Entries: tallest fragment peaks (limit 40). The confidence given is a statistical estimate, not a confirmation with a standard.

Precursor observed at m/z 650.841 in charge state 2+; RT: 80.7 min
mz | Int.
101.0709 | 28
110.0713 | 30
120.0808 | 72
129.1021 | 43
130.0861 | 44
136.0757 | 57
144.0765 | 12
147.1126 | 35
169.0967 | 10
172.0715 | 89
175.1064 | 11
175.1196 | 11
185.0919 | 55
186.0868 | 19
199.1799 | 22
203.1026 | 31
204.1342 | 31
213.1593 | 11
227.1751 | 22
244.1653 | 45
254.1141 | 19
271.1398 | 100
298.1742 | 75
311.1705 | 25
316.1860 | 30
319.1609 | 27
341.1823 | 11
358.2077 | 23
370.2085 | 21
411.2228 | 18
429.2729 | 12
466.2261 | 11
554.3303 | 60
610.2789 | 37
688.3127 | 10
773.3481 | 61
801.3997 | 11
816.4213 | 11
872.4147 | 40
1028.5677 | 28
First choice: TTLLVYGSFD[Carbamidomethyl]K
Conf.: 75%
Fragment matches:
147.11  y1
319.16  y2
466.23  y3
610.28  y5
773.35  y6
872.41  y7
203.10  b2
316.19  b3
429.27  b4
129.10  y1-H2O
130.09  y1-NH3
185.09  b2-H2O
298.17  b3-H2O
175.11  a2
199.18  LL-CO internal
213.16  LV internal
227.18  LL internal
120.08  imm F
136.08  imm Y

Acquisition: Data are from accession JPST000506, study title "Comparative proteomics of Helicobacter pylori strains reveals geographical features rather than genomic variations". The study profiles the whole proteomes of 7 Helicobacter pylori strains by LC-MS/MS. It searches the data against a non-redundant tryptic peptide database built from 52 sequenced H. pylori genomes, so that strains without a sequenced genome can also be analysed. Strains are clustered by proteome profile and compared with genome-based clustering, and phosphorylation sites are identified. The sample: organism: Helicobacter pylori. The proteins had been digested by trypsin.